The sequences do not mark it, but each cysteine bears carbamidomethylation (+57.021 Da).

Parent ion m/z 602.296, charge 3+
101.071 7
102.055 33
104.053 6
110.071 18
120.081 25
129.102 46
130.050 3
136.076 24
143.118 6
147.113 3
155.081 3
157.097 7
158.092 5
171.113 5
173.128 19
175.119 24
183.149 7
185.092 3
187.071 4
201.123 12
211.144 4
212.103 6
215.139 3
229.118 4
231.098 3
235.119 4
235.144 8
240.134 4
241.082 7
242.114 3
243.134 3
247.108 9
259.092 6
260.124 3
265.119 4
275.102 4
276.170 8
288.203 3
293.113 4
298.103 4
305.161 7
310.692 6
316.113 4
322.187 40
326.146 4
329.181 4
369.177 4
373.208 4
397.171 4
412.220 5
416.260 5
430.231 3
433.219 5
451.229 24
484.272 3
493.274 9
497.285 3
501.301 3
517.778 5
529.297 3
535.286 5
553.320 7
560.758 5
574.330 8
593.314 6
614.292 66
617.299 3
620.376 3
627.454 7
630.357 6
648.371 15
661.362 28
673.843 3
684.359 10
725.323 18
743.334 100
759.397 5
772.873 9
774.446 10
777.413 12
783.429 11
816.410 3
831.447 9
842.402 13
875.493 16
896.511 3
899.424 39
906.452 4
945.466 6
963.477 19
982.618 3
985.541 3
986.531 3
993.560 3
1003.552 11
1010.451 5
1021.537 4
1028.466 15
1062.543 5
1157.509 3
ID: FKTTGLEEGVEYEFR, 98%
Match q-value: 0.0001 | Protein's organism: Homo sapiens | Stretches of unproven order: F1-K2, T3-G5
Explained peaks:
mz,ion
743.33,y5
614.29,y4
129.10,GV-CO internal
322.19,y2
899.42,y7
102.06,imm. E
120.08,imm. F
136.08,imm. Y
175.12,y1
451.23,y3
963.48,b9
725.32,y5-H2O
1028.47,y8
648.37,b6
842.40,y6
201.12,VE-CO internal
777.41,b7
276.17,b2
157.10,GV internal
305.16,y2-NH3
241.08,EE-H2O internal
945.47,b9-H2O
630.36,b6-H2O
259.09,EE internal
143.12,GL-CO internal
433.22,y3-H2O
759.40,b7-H2O
171.11,GL internal
535.29,b5
158.09,y1-NH3
1010.45,y8-H2O
1062.54,b10
229.12,VE internal
265.12,EY-CO internal
187.07,EG internal
373.21,TTGL internal
275.10,EY-H2O internal
293.11,EY internal
906.45,b8
316.11,EEG internal
298.10,EEG-H2O internal
243.13,LE internal
1157.51,y9
242.11,TTG-H2O internal
620.38,a6
231.10,EE-CO internal
215.14,LE-CO internal
260.12,TTG internal

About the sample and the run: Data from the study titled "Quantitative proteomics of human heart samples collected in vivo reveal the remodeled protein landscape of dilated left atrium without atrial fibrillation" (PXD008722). Origin (species): Homo sapiens. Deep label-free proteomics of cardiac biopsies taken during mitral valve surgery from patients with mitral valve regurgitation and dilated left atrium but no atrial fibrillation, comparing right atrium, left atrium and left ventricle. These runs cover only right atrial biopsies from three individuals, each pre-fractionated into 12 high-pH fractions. Sample conditions: material: right atrium biopsy; clinical group: mitral valve regurgitation; fraction: 5. Protease for the digest: trypsin. Spectra from Q Exactive, fragmentation method HCD.